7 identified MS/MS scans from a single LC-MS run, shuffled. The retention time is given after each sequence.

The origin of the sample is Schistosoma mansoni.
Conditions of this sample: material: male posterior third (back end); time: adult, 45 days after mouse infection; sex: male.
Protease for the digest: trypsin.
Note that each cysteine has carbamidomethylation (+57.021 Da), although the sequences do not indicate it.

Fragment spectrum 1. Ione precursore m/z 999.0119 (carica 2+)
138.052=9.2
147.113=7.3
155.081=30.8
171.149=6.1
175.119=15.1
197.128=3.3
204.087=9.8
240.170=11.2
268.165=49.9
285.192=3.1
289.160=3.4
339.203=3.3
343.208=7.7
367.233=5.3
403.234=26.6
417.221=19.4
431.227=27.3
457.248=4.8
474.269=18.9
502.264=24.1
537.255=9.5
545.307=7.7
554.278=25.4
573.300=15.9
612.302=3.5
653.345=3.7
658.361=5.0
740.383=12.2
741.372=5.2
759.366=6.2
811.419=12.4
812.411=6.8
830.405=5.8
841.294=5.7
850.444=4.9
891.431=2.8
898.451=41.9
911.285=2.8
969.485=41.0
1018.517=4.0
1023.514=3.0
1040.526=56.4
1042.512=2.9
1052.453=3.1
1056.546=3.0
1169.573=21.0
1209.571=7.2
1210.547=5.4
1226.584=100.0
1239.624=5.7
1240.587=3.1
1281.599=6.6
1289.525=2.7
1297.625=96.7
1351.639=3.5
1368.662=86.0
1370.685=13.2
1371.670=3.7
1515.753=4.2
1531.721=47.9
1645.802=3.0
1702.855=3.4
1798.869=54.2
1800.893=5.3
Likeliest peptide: VVPGLYAAGEAASASVHGANR (0.99)
Peak assignments: y1 175.119; y2 289.160; y4 417.221; y5 554.278; y6 653.345; y7 740.383; y8 811.419; y9 898.451; y10 969.485; y11 1040.526; y12 1169.573; y13 1226.584; y14 1297.625; y15 1368.662; y16 1531.721; y19 1798.869; y5-NH3 537.255; y13-NH3 1209.571; y15-NH3 1351.639; y19-NH3^2 891.431; b14-H2O 1239.624; a2 171.149; int PG 155.081; int VP 197.128; int PGL 268.165; int VPGL 367.233; int PGLY 431.227; int PGLYA 502.264; int PGLYAA 573.300
Elution time: 89.5 minutes

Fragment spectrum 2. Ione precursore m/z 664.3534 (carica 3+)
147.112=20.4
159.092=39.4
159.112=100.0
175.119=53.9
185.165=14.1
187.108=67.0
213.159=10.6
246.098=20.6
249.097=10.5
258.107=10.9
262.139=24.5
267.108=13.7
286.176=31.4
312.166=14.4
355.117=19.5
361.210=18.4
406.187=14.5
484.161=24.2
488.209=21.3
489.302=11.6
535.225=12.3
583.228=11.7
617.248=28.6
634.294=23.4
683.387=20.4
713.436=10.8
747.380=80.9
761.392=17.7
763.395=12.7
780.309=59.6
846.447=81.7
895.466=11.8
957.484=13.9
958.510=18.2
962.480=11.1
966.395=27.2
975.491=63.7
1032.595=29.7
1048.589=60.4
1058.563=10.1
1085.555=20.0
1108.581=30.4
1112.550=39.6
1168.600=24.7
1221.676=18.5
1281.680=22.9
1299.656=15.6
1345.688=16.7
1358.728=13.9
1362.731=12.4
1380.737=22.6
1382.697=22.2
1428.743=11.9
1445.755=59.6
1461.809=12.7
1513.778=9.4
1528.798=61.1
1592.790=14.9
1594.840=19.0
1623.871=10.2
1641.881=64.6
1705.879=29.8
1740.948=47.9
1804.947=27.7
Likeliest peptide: SVVLM(+15.99)SHLGRPDGHKVDK (0.99)
Peak assignments: y1 147.112; y2 262.139; y3 361.210; y4 489.302; y6 683.387; y8 895.466; y10 1108.581; y11 1221.676; y12 1358.728; y13 1445.755; y14 1592.790; y15 1705.879; y16 1804.947; b2 187.108; b3 286.176; y13-NH3 1428.743; y14-CH4SO 1528.798; y15-CH4SO 1641.881; y16-CH4SO 1740.948; b10-CH4SO 1032.595; a2 159.112
Likely co-fragmented peptide: GCHEVLVEACR, charge 2, m/z 665.30; its peaks: y1 175.119; b3 355.117; y3 406.187; b4 484.161; b5 583.228; y5 634.294; y6 747.380; y7 846.447; y8 975.491; y9 1112.550
Elution time: 29.3 minutes

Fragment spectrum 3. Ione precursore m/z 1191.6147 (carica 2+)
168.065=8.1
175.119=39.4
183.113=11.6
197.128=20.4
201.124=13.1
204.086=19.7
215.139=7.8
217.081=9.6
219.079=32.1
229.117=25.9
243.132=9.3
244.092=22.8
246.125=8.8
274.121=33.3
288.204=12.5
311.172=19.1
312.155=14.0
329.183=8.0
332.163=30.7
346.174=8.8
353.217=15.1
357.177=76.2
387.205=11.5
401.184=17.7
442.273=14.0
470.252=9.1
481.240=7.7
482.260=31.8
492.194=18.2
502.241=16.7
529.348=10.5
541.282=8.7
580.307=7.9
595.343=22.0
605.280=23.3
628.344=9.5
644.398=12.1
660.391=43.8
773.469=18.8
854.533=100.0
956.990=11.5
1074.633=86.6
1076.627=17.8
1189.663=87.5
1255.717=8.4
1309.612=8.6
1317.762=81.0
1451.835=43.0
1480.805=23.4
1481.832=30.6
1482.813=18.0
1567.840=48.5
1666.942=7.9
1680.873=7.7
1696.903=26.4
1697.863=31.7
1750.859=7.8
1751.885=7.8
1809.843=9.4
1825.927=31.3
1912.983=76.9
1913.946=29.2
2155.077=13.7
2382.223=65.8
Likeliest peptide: LDQLSEESYKDSTLIMQLLR (0.99)
Peak assignments: y1 175.119; y2 288.204; y4 529.348; y5 660.391; y6 773.469; y9 1074.633; y10 1189.663; y10^2 595.343; y11 1317.762; y12 1480.805; y13 1567.840; y14 1696.903; y15 1825.927; y16 1912.983; y16^2 956.990; b2 229.117; b3 357.177; b4 470.252; a2 201.124; a3 329.183; precursor 2382.223; int TL-H2O 197.128; int TL 215.139; int SE 217.081; int DQ 244.092
Elution time: 181.4 minutes

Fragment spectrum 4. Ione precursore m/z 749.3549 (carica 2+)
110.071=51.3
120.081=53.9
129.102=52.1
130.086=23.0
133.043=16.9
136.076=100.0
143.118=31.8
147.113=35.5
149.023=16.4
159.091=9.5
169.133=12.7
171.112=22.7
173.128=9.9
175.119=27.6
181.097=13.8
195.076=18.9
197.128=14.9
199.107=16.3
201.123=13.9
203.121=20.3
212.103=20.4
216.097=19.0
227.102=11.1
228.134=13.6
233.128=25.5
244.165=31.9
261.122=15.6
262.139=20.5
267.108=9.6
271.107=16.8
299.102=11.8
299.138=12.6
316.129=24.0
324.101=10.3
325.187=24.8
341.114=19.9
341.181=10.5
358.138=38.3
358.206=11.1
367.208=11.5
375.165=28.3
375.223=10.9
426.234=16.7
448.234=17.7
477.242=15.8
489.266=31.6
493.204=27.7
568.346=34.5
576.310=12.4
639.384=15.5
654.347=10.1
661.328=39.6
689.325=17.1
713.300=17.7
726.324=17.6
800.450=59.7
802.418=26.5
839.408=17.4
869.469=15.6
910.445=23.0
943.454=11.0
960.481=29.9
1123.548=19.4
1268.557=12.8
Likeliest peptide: NPYYCPTINLDK (0.99)
Peak assignments: y1 147.113; y2 262.139; y3 375.223; y4 489.266; y7 800.450; y8 960.481; y9 1123.548; b2 212.103; b3 375.165; y1-H2O 129.102; y1-NH3 130.086; y8-NH3 943.454; b2-NH3 195.076; b3-NH3 358.138; int PTIN 426.234; int PTINLD 654.347; Imm-C(cam) 133.043; Imm-Y 136.076
Elution time: 92.3 minutes

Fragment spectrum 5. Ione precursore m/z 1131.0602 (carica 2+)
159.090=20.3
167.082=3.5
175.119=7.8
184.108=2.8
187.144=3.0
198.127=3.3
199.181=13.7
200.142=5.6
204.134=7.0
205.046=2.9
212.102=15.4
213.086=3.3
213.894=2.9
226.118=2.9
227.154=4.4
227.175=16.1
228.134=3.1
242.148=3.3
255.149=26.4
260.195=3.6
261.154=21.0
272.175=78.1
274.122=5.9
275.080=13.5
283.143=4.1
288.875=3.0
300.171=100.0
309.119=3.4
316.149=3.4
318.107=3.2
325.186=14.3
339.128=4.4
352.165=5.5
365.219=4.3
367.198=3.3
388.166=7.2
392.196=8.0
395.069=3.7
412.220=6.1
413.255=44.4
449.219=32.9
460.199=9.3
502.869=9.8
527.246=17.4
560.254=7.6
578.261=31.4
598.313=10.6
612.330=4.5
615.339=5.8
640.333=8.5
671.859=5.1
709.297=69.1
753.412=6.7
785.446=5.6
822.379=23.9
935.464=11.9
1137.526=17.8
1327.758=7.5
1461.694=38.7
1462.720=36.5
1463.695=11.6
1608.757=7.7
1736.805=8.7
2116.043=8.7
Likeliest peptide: WLLLCNPNLSDLIMEGMGGK (0.99)
Peak assignments: y2 204.134; y3 261.154; y4 392.196; y5 449.219; y6 578.261; y7 709.297; y8 822.379; y9 935.464; y11 1137.526; y14 1461.694; b2 300.171; b3 413.255; y6-H2O 560.254; a2 272.175; int NP-CO 184.108; int LL-CO 199.181; int NP 212.102; int LL 227.175; int NL 228.134; int LC 274.122; int CN 275.080; int LSD 316.149; int PNL 325.186; int LCN 388.166; int PNLS 412.220; int PNLSD 527.246; int PNLSDL 640.333; Imm-W 159.090
Elution time: 205.8 minutes

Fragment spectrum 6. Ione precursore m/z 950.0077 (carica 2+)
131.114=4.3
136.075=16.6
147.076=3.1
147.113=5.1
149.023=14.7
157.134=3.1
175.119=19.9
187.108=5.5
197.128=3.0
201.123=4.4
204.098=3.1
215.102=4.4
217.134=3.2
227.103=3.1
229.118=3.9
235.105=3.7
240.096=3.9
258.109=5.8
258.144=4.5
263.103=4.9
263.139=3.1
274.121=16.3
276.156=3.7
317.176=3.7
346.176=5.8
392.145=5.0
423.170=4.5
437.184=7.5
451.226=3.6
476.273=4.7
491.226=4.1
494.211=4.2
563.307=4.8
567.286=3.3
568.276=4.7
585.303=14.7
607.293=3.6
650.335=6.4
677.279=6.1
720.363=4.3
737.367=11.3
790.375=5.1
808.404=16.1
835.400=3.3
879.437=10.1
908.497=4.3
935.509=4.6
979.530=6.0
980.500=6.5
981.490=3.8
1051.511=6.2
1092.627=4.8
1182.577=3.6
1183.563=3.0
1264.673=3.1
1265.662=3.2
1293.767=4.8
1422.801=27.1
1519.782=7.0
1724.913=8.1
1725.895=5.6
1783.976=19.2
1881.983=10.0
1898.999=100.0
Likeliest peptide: DVFDEAILAALRPPTDR (0.90)
Peak assignments: y1 175.119; y5 585.303; y12 1293.767; y13 1422.801; y16 1783.976; b2 215.102; b6 677.279; b7 790.375; b16 1724.913; y5-H2O 567.286; y5-NH3 568.276; y8-NH3 908.497; y9-NH3 979.530; y10-NH3 1092.627; a2 187.108; precursor 1898.999; int FDE 392.145
Elution time: 183.8 minutes

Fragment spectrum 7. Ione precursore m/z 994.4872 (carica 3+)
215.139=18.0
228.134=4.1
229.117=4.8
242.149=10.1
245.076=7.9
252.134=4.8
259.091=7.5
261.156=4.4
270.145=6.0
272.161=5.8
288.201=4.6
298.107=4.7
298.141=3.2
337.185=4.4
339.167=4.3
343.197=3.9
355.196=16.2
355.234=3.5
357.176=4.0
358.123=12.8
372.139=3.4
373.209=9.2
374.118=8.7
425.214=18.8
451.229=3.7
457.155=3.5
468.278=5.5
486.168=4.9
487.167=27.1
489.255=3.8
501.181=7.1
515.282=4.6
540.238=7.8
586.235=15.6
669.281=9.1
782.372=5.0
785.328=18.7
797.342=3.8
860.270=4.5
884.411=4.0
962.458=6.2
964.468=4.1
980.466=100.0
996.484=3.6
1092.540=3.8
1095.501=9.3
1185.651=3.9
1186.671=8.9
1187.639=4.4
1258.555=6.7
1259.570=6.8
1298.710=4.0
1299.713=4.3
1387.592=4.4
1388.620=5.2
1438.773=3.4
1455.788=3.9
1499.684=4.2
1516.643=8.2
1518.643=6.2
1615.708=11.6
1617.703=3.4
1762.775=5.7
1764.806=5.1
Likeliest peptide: SALTIQLIQNHFVEEYDPTIEDSYR (0.99)
Peak assignments: y3 425.214; y4 540.238; y5 669.281; y6 782.372; y8 980.466; y9 1095.501; y10 1258.555; y11 1387.592; y12 1516.643; y13 1615.708; y14 1762.775; b3 272.161; b4 373.209; y8-H2O 962.458; b4-H2O 355.196; b5-H2O 468.278; int LT 215.139; int VE 229.117; int IQ 242.149; int ED 245.076; int EE 259.091; int TIQ 343.197; int IQL 355.234
Elution time: 169.8 minutes